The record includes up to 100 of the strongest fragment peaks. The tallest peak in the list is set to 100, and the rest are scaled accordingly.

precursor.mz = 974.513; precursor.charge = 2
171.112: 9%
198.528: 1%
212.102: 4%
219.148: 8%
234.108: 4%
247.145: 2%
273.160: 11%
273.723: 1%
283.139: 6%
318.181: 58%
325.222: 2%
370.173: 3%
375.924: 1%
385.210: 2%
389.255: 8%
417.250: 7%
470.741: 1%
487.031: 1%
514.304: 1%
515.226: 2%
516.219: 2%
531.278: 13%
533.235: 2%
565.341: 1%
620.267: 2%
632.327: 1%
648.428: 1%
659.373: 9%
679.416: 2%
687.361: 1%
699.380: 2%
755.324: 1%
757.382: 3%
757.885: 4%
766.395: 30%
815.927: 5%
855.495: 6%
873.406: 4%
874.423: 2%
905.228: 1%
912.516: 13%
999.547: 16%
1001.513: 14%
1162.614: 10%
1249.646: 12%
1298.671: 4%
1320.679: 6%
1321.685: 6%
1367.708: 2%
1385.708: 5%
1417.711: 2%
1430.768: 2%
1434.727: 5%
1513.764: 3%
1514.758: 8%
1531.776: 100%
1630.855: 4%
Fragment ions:
y2 +SQ: 234.108
y5 +PSL: 531.278
y6 +K: 659.373
y8 +PV: 855.495
y9 +G: 912.516
y10 +S: 999.547
y11 +Y: 1162.614
y12 +S: 1249.646
y13 +A: 1320.679
y14 +N: 1434.727
y15 +P: 1531.776
y15^2+: 766.395
y16 +V: 1630.855
y16^2+: 815.927
b2 +AV: 171.112
b3 +F: 318.181
b4 +V: 417.250
b5 +P: 514.304
b7 +NA: 699.380
y14-NH3: 1417.711
y15-H2O: 1513.764
y15-NH3: 1514.758
y15-H2O^2+: 757.382
y15-NH3^2+: 757.885
a4: 389.255
internal PN: 212.102
internal VF-CO: 219.148
internal VF: 247.145
internal PNA: 283.139
internal PVK: 325.222
internal PNAS: 370.173
internal PSLS: 385.210
internal PNASY: 533.235
internal PNASYS: 620.267
y13 isotope: 1321.685
Best hit: AVFVPNASYSGPVKPSLSQ
Reliability: 99%
Not ruled out: none
Modified residues: none | Chemical formula: C89H138N22O27 | Intensity explained: 86% | Backbone bonds with an ion: 13 of 18 | From protein: Periplasmic oligopeptide-binding protein (oppA, A0A0D8FXN5) | Residues: 278-296 | Termini: one end was not made by the enzyme | Residues the ladder does not order: A1-V2, P12-V13, P15-L17, S18-Q19

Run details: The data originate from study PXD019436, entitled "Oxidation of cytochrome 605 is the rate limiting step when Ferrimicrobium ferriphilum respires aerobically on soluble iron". Species sampled: Ferrimicrobium acidiphilum DSM 19497. Conditions of this sample: strain: DSM 19497; material: cells. Protease: trypsin. These are HCD spectra acquired on Orbitrap Fusion.